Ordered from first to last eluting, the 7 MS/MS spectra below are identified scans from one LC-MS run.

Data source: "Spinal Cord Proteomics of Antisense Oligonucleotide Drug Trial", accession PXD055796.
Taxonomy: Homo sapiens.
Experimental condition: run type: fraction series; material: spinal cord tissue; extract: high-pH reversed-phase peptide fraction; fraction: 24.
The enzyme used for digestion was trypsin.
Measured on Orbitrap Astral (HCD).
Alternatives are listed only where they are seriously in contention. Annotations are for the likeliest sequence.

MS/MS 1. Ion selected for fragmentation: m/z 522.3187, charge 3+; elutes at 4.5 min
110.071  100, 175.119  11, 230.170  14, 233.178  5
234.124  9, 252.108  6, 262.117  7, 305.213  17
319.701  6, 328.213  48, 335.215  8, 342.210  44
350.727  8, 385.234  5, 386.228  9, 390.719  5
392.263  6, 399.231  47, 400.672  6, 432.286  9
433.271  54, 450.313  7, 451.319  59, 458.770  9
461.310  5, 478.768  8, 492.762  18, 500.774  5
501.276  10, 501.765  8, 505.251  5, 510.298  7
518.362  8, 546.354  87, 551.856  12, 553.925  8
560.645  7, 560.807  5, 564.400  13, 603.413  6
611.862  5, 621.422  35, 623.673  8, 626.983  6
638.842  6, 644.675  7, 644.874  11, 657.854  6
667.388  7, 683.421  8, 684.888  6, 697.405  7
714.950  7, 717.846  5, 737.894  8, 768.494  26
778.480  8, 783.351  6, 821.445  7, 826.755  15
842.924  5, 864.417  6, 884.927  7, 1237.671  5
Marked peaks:
y1	451.319
y2	564.400
y3	621.422
y4	768.494
y6²⁺	510.298
b1	433.271
b2	546.354
b3²⁺	342.210
b4²⁺	399.231
b6²⁺	501.276
y3-H2O	603.413
b4-NH3²⁺	390.719
b6-NH3²⁺	492.762
a2	518.362
internal NF-CO	234.124
internal HN	252.108
internal NF	262.117
imm. H	110.071
cleaved tag	305.213
Rank 1: (+304.21)-QLHNFGIK(+304.21) (99%)
Formula: C60[13C]14H119N15[15N]4O17
Cleavages seen: 7 of 7

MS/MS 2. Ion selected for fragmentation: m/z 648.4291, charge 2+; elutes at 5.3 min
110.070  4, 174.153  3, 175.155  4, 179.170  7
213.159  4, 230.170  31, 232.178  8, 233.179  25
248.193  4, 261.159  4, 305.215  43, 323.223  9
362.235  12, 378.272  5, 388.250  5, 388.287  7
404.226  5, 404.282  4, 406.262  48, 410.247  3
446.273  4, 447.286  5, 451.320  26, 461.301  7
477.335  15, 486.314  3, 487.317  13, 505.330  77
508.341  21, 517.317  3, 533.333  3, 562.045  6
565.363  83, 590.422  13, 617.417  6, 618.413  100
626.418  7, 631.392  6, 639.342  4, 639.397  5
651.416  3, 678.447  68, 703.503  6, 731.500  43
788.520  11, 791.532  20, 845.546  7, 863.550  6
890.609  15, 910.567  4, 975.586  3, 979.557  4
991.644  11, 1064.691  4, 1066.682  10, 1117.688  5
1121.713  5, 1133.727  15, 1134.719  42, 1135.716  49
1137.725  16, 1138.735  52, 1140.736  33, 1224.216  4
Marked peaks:
y1	451.320
y2	508.341
y3	565.363
y4	678.447
y5	791.532
b1	406.262
b2	505.330
b3	618.413
b4	731.500
b5	788.520
b6	845.546
b2-H2O	487.317
a2	477.335
a3	590.422
a4	703.503
internal VI	213.159
cleaved tag	305.215
Rank 1: (+304.21)-TVIIGGK(+304.21) (95%); alternatively (+304.21)-TVLLGGK(+304.21) (5%)
I/L variants: identical fragment masses.
Formula: C47[13C]14H108N10[15N]4O15
Cleavages seen: 6 of 6

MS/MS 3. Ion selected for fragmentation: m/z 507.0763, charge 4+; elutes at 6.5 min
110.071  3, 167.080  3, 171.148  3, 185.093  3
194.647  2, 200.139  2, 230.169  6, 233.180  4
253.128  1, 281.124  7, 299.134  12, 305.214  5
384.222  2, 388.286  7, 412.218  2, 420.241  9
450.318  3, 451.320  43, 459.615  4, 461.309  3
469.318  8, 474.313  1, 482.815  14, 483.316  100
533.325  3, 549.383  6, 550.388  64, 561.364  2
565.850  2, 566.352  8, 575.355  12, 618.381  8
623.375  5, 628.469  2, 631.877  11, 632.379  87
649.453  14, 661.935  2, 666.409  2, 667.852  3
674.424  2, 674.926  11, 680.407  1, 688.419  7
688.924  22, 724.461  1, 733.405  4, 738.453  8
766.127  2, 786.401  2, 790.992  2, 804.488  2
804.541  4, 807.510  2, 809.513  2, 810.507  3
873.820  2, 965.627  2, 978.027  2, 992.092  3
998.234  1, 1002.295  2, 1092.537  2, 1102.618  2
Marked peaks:
y1	451.320
y2	550.388
y3	649.453
b1	420.241
b2	533.325
b3	965.627
b3²⁺	483.316
b5²⁺	575.355
b6²⁺	632.379
b7²⁺	688.924
b8²⁺	738.453
b3-H2O²⁺	474.313
b5-H2O²⁺	566.352
b6-H2O²⁺	623.375
b7-NH3²⁺	680.407
internal PS-H2O	167.080
internal PS	185.093
internal PSN-H2O	281.124
internal PSN	299.134
internal PSNI	412.218
cleaved tag	305.214
Rank 1: (+304.21)-DLK(+304.21)PSNIVVK(+304.21) (99%)
Formula: C74[13C]21H164N16[15N]6O24
Cleavages seen: 8 of 9

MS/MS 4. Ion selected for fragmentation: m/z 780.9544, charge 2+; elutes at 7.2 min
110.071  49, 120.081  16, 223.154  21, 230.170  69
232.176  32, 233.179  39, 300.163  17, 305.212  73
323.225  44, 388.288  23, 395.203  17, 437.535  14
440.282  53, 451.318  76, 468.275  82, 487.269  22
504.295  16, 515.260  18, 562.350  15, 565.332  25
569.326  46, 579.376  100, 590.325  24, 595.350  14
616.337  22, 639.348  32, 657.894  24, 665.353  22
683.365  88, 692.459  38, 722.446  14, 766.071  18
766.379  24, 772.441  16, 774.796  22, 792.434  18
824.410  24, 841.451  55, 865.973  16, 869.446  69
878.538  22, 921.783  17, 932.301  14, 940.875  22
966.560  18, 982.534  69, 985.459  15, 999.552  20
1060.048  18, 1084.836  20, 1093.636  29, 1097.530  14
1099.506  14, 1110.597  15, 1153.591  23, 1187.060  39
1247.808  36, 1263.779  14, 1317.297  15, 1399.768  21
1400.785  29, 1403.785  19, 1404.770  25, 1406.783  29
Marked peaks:
y1	451.318
y2	579.376
y3	692.459
y4	878.538
y6	1093.636
b1	468.275
b2	569.326
b3	683.365
b4	869.446
b5	982.534
b6	1110.597
y2-NH3	562.350
b3-H2O	665.353
a1	440.282
a4	841.451
precursor-NH3²⁺	772.441
internal TNWI	515.260
cleaved tag	305.212
Rank 1: (+304.21)-YTNWIQK(+304.21) (99%)
Formula: C61[13C]14H115N13[15N]4O18
Cleavages seen: 6 of 6

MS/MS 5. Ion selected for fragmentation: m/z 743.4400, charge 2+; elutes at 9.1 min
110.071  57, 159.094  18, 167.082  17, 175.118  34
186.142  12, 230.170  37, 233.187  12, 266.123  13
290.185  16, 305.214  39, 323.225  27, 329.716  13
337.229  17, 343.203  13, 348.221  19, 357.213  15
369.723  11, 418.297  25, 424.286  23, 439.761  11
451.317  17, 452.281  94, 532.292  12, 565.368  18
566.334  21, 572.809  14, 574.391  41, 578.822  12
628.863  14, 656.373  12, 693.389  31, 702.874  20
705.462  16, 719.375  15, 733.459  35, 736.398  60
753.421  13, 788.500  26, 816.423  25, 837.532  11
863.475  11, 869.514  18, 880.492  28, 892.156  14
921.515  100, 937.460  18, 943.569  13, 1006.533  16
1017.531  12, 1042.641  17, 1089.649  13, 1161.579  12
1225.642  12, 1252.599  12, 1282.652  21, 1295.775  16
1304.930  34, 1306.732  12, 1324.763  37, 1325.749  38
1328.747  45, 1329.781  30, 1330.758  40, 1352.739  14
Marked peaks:
y1	175.118
y6	656.373
y7	753.421
y9	921.515
b1	452.281
b2	565.368
b4	733.459
y7-NH3	736.398
a1	424.286
a4	705.462
cleaved tag	305.214
Rank 1: (+304.21)-FIPAPPSSPLR (99%)
Formula: C64[13C]7H113N15[15N]2O17
Cleavages seen: 5 of 10

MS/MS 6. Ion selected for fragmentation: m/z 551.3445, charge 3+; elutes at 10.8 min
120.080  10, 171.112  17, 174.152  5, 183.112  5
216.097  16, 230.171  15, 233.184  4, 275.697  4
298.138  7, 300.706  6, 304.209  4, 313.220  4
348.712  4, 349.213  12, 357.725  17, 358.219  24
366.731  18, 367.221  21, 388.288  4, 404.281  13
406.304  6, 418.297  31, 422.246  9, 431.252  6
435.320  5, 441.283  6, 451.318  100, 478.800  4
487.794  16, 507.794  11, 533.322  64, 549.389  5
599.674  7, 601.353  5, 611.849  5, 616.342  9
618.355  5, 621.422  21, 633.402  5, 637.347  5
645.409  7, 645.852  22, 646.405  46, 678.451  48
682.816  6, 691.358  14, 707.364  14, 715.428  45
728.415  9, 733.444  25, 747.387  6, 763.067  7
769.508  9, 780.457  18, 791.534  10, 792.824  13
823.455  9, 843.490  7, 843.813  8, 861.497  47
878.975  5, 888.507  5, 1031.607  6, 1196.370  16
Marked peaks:
y1	451.318
y2²⁺	275.697
y3	621.422
y4	678.451
y5	791.534
b1	418.297
b2	533.322
b3	646.405
b4	733.444
b5	861.497
b7	1031.607
b4-H2O	715.428
b5-H2O	843.490
internal LG	171.112
internal SQ	216.097
Rank 1: (+304.21)-LDLSQLGAVK(+304.21) (99%)
Formula: C62[13C]14H132N14[15N]4O21
Cleavages seen: 9 of 9

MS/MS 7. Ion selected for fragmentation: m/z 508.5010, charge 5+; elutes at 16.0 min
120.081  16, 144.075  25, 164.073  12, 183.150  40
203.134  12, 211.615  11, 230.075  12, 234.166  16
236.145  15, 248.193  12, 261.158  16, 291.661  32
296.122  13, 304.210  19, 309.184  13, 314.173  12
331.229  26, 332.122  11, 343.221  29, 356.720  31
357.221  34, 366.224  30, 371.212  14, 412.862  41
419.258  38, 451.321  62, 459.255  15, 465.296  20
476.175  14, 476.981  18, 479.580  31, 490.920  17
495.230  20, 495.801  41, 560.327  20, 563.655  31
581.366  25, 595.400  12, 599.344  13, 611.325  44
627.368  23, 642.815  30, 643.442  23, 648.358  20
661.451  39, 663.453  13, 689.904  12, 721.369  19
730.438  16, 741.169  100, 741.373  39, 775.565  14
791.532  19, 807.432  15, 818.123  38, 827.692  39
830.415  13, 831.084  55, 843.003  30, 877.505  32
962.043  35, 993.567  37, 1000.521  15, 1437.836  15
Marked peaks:
y1	451.321
y3	661.451
y3²⁺	331.229
b1	419.258
b4	730.438
b5	877.505
y3-H2O	643.442
b3-H2O	599.344
imm. F	120.081
Rank 1: (+304.21)-NPTLFIFAENDVVIPLK(+304.21) (90%)
Formula: C108[13C]14H194N22[15N]4O31
Cleavages seen: 5 of 16